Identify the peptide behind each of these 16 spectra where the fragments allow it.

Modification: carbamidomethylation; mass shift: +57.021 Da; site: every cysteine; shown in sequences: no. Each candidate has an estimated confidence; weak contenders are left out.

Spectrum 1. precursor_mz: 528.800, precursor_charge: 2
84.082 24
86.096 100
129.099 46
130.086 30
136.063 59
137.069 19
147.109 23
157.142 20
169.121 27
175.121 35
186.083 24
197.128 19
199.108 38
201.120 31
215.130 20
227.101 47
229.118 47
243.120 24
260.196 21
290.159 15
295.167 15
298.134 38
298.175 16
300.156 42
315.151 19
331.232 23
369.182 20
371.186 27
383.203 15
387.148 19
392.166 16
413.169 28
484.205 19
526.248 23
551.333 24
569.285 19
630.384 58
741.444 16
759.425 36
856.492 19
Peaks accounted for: 86.096 Imm-L/I, 130.086 y1-NH3, 201.120 b2, 260.196 y2, 298.175 b3, 300.156 AID internal, 331.232 y3, 526.248 PEAID internal, 630.384 y6, 759.425 y7, 856.492 y8
Candidate: LSPEAIDALK
Reliability: 0.99
Formula: C47H81N11O16

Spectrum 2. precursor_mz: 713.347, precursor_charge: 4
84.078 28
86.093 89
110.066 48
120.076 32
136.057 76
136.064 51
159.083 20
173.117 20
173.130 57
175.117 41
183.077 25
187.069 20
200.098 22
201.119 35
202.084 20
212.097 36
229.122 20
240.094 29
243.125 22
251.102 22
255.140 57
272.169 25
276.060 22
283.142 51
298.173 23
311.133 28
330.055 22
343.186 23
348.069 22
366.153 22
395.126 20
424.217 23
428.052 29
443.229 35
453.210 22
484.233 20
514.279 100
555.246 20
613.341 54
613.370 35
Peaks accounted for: 86.093 Imm-L/I, 175.117 y1, 183.077 b2-H2O, 240.094 b3-H2O, 255.140 y2-NH3, 272.169 y2, 311.133 b4-H2O, 424.217 b5-H2O, 443.229 y4, 514.279 y5, 613.341 y6
Candidate: EAGAIVCDFTGGHNYM(ox)LTGNIVAGNPR
Reliability: 0.60
Alternative assignments: none of these (0.40)

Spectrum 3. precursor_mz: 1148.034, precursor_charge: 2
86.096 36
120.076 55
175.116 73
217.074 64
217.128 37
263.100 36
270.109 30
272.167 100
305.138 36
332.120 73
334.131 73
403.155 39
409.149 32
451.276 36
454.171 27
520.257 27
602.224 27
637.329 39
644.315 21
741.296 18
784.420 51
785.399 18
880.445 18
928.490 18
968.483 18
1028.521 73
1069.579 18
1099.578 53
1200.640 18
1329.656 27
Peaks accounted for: 86.096 Imm-L/I, 175.116 y1, 263.100 b2, 637.329 y5, 880.445 y7-NH3, 1028.521 y8, 1099.578 y9, 1329.656 y11
Candidate: FDLSEDASTETAMIFGELYR
Reliability: 0.90
Formula: C101H151N23O36S

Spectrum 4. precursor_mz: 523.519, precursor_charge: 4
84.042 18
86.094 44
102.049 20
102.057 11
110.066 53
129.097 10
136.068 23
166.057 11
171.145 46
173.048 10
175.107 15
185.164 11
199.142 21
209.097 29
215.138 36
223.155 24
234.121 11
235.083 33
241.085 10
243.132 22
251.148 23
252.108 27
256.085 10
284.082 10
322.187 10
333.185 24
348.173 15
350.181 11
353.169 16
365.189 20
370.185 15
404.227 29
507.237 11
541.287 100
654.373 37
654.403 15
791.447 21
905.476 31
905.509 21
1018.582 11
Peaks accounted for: 86.094 Imm-L/I, 102.057 Imm-E, 199.142 b2, 322.187 IHA internal, 333.185 y3, 404.227 y4, 541.287 y5, 654.373 y6, 905.476 y8
Candidate: VVLEGDEETTINHIHATGR
Reliability: 0.90
Formula: C88H143N27O32

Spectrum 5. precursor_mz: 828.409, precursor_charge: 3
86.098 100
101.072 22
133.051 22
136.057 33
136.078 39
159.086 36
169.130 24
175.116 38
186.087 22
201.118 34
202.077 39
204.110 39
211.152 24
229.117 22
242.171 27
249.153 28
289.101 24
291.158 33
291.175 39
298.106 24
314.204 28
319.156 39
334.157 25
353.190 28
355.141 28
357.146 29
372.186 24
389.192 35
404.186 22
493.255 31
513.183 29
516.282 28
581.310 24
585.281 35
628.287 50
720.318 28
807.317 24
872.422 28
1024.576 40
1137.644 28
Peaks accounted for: 86.098 Imm-L/I, 101.072 Imm-Q, 136.078 Imm-Y, 628.287 b6, 872.422 b8, 1024.576 y10, 1137.644 y11
Candidate: AIDQAELMADCQISSVYLALSGK
Reliability: 0.60
Alternative assignments: none of these (0.40)

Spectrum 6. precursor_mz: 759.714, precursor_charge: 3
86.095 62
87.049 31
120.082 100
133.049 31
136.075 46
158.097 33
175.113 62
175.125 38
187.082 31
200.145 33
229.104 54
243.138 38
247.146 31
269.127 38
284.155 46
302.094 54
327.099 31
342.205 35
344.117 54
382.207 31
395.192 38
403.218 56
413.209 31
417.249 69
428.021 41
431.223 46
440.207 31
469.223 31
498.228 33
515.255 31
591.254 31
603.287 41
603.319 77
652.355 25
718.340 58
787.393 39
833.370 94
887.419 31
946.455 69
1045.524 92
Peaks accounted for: 120.082 Imm-F, 243.138 LE internal, 247.146 VF internal, 413.209 b4-H2O, 417.249 y3, 515.255 y4-NH3, 603.319 y5, 718.340 y6, 833.370 y7, 887.419 b9, 946.455 y8, 1045.524 y9
Candidate: STLELGGNDVFVVLDDADLER
Reliability: 0.90
Formula: C98H157N25O37

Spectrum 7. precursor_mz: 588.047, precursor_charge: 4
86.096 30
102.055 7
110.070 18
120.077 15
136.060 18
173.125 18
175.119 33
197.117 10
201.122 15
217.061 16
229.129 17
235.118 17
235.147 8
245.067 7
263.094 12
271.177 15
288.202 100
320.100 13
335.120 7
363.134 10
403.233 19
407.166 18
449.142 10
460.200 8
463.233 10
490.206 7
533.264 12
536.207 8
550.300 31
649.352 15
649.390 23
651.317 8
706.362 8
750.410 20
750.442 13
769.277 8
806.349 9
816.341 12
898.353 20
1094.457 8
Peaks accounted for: 86.096 Imm-L/I, 102.055 a1, 110.070 Imm-H, 175.119 y1, 271.177 y2-NH3, 288.202 y2, 403.233 y3, 806.349 b7
Candidate: ELMDVAM(ox)KHGYGRLTLDDIR
Reliability: 0.30
Alternative assignments: ELM(ox)DVAMKHGYGRLTLDDIR (0.30); none of these (0.40)

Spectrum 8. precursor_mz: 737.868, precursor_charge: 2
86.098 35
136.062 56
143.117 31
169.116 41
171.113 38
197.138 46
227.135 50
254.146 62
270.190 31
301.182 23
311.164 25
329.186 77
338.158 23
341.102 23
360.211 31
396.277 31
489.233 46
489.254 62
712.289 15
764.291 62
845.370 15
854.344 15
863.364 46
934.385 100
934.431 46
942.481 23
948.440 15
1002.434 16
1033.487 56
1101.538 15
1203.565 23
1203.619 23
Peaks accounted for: 86.098 Imm-L/I, 254.146 b3-H2O, 301.182 a4, 311.164 b4-H2O, 329.186 b4, 489.233 y4, 764.291 y6, 845.370 y7-H2O, 863.364 y7, 934.385 y8, 1033.487 y9, 1203.565 y11
Candidate: TGLGLVAVCDEANR
Reliability: 0.90
Formula: C60H103N19O22S

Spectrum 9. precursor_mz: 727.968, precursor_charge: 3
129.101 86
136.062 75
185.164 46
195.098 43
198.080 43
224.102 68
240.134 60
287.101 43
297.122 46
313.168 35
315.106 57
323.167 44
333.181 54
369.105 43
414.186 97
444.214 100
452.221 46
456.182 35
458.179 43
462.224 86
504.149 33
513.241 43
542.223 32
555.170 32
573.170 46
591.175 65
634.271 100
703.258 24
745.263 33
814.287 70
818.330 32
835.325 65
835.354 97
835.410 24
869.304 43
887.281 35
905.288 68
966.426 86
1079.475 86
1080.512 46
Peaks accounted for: 287.101 NGD internal, 333.181 y3, 414.186 PGCV internal, 444.214 y4-H2O, 462.224 y4, 573.170 b6-H2O, 634.271 y6, 745.263 b8, 818.330 y8-NH3, 835.354 y8, 887.281 b9-H2O, 905.288 b9, 1079.475 y10
Candidate: SGTDDDPGCVVIMSNGDEGEK
Reliability: 0.90
Formula: C85H136N24O39S2

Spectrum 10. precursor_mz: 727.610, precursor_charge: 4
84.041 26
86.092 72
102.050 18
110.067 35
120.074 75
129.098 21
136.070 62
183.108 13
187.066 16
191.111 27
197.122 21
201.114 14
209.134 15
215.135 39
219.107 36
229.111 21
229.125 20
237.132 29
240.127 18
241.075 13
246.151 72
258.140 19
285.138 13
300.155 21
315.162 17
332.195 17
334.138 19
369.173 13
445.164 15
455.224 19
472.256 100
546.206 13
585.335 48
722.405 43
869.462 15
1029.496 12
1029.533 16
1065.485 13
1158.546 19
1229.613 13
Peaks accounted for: 229.125 y2-NH3, 300.155 LDA internal, 332.195 b3, 445.164 CFH internal, 455.224 y4-NH3, 472.256 y4, 585.335 y5, 722.405 y6, 869.462 y7, 1029.496 y8, 1158.546 y9
Candidate: FAILDAVNGDEYLSGLAECFHLPEAR
Reliability: 0.90
Formula: C130H195N33O41S

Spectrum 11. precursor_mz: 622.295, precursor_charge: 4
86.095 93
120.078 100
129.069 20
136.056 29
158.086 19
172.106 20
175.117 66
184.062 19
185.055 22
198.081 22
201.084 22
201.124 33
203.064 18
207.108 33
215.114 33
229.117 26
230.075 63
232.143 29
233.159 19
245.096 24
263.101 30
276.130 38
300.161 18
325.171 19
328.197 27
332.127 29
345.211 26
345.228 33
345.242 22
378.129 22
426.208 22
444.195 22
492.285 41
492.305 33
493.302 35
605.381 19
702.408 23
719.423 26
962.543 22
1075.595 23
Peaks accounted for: 86.095 Imm-L/I, 120.078 Imm-F, 175.117 y1, 185.055 b2-H2O, 203.064 b2, 215.114 y2-NH3, 232.143 y2, 328.197 y3-NH3, 332.127 b3-H2O, 345.228 y3, 378.129 FDD internal, 492.285 y4, 605.381 y5, 719.423 y6, 1075.595 y10
Candidate: DSFDDTNNNLFQLGADNIFLGR
Reliability: 0.90
Formula: C108H160N30O38

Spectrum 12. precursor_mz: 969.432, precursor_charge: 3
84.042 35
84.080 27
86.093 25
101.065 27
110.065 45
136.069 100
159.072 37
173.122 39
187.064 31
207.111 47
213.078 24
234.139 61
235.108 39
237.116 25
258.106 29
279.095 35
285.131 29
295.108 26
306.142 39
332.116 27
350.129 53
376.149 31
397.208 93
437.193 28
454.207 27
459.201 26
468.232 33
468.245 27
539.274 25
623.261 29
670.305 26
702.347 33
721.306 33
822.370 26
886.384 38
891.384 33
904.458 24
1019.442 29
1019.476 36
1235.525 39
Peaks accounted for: 84.080 Imm-K-NH3, 306.142 YAA internal, 350.129 b3, 397.208 y3, 468.245 y4, 539.274 y5, 702.347 y6, 721.306 b6, 1019.442 y9, 1235.525 y21(2+)
Candidate: DAYSFHTSQESLQETYDAMYAAYSK
Reliability: 0.90
Formula: C128H180N30O46S

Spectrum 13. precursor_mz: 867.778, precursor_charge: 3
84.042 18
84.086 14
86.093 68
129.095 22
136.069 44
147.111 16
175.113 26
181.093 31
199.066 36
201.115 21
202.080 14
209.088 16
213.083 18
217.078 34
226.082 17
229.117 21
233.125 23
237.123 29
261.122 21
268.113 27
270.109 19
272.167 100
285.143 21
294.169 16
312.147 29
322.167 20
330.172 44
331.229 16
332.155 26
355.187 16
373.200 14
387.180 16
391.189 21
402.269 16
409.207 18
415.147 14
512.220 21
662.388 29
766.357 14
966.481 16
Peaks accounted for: 86.093 Imm-L/I, 147.111 y1, 181.093 a2, 209.088 b2, 322.167 b3, 331.229 y3, 391.189 b4-H2O, 402.269 y4, 409.207 b4, 662.388 y6
Candidate: (pyro)-QPISESELLQGTLESTNEPYAIAK
Reliability: 0.90
Formula: C114H181N27O42

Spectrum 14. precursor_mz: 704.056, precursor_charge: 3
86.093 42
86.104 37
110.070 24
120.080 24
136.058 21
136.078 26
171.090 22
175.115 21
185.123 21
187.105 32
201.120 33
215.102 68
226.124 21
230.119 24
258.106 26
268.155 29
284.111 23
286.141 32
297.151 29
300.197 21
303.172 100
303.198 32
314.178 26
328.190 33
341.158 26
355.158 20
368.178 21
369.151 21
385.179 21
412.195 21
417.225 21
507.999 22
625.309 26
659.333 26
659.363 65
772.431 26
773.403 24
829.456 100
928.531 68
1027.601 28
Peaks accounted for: 187.105 a2, 215.102 b2, 300.197 a3, 303.172 y2, 328.190 b3, 772.431 y7, 829.456 y8, 928.531 y9, 1027.601 y10
Candidate: DVILAATAADAAVVGIGAIDQR
Reliability: 0.90
Formula: C91H156N26O31

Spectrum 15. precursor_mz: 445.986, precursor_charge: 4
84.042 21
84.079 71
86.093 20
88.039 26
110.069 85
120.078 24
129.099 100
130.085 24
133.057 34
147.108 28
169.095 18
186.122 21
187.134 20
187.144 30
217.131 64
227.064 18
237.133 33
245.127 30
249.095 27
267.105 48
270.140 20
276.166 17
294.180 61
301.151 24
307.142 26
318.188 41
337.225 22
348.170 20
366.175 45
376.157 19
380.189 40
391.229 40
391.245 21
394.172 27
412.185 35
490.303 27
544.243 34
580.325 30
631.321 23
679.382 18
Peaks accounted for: 88.039 a1, 110.069 Imm-H, 130.085 y1-NH3, 227.064 b2-NH3, 294.180 y2, 301.151 GKD internal, 366.175 EHV internal, 391.229 y3, 412.185 b4-NH3, 490.303 y4, 544.243 b5
Candidate: DQGKDPATLEHVVPFK
Reliability: 0.90
Formula: C80H125N21O25

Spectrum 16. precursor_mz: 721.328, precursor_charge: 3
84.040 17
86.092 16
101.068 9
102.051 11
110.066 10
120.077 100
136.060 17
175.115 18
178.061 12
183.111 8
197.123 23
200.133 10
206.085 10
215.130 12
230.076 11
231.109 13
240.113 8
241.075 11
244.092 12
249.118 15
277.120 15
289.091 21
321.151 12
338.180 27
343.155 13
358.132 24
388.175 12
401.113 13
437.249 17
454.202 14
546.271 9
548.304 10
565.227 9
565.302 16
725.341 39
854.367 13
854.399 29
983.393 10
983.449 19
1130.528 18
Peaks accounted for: 175.115 y1, 321.151 y2-NH3, 338.180 y2, 437.249 y3, 565.302 y4, 725.341 y5, 854.367 y6
Candidate: EINDQVGEFFEECQVYR
Reliability: 0.90
Formula: C94H136N24O33S

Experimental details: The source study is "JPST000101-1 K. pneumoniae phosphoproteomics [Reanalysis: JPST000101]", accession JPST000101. Sampled organism(s): Klebsiella pneumoniae. Enzyme used for proteolysis: trypsin. Mass spectrometer: TripleTOF 5600.